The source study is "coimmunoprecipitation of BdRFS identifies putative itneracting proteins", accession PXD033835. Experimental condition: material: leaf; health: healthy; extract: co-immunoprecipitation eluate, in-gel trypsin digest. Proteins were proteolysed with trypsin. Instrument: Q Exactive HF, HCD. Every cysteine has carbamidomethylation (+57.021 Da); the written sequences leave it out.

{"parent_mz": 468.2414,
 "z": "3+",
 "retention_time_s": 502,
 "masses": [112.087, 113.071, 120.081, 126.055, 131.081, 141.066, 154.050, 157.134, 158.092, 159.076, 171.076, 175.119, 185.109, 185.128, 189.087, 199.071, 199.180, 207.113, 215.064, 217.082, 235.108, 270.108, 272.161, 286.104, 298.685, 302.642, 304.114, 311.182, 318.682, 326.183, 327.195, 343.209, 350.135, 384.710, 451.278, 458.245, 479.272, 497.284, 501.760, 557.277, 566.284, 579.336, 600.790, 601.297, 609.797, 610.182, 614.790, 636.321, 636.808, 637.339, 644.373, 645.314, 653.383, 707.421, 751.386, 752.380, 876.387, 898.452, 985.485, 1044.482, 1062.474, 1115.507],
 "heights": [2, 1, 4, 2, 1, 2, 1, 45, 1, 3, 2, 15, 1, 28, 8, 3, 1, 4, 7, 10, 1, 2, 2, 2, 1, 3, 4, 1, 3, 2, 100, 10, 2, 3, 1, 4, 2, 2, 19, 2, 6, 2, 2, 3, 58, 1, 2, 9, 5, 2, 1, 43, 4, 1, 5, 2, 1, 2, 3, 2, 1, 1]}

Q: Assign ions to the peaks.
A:
  175.119 y1
  343.209 y3
  298.685 y5^2+
  653.383 y6
  327.195 y6^2+
  384.710 y7^2+
  458.245 y8^2+
  501.760 y9^2+
  566.284 y10^2+
  609.797 y11^2+
  645.314 y12^2+
  185.128 b2
  272.161 b3
  158.092 y1-17
  326.183 y3-17
  579.336 y5-17
  318.682 y6-17^2+
  751.386 y7-17
  898.452 y8-17
  985.485 y9-17
  557.277 y10-18^2+
  600.790 y11-18^2+
  636.808 y12-17^2+
  157.134 a2
  131.081 internal-AS-28
  141.066 internal-AS-18
  159.076 internal-AS
  189.087 internal-SE-28
  199.071 internal-SE-18
  207.113 internal-SF-28
  217.082 internal-SE
  235.108 internal-SF
  270.108 internal-DGP
  286.104 internal-SES-18
  304.114 internal-SES
  311.182 internal-GPR
  350.135 internal-SFD
  112.087 R-17 immonium
  120.081 F immonium
  601.297 y11-18^2+ isotope

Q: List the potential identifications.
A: IASESFDGPRPAR (very high)